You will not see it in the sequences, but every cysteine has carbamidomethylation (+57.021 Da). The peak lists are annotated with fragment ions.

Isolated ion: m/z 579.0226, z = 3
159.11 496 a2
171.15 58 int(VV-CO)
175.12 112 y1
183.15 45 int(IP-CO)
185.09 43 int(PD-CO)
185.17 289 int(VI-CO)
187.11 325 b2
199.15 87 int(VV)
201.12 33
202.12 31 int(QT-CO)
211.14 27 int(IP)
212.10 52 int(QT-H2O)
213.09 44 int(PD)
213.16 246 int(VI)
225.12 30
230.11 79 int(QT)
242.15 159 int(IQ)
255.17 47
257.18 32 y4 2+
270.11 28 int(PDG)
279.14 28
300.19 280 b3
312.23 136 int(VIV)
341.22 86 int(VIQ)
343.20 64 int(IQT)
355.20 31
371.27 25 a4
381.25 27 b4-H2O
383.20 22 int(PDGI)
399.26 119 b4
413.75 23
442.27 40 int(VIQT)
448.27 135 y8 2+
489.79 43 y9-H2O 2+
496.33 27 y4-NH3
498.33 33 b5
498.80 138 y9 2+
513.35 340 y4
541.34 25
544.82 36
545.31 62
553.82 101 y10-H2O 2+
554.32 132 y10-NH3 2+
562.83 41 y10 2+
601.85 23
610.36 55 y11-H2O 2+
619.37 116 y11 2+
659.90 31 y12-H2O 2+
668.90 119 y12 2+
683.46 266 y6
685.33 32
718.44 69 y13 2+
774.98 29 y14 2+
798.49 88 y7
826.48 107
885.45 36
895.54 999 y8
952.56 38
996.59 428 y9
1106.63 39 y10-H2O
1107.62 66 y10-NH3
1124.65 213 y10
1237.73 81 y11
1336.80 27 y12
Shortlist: {"SVIVVIQTPDGIPIKR": "99%"}
Theoretical neutral mass: 1734.0404 Da; Error: +3.2 ppm; Bond coverage: 11 of 15; Neutral mass: 1734.046 Da; Residues the ladder does not order: S1-V2, G11-I12, P13-K15

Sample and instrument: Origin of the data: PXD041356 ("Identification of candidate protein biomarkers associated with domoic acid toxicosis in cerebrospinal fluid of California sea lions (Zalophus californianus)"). The sample was obtained from Zalophus californianus. Post-mortem CSF (100 µg protein) lysed in SDS/TEAB, reduced with DTT, alkylated with chloroacetamide, S-Trap trypsin digestion, C18 cleanup; nano-LC C18 65 min gradient on Orbitrap Fusion Lumos, positive mode, DDA with HCD. Conditions of this sample: material: cerebrospinal fluid; setting: stranded animals in rehabilitation, collected post-mortem. Digestion enzyme: trypsin. MS/MS acquired on Orbitrap Fusion Lumos.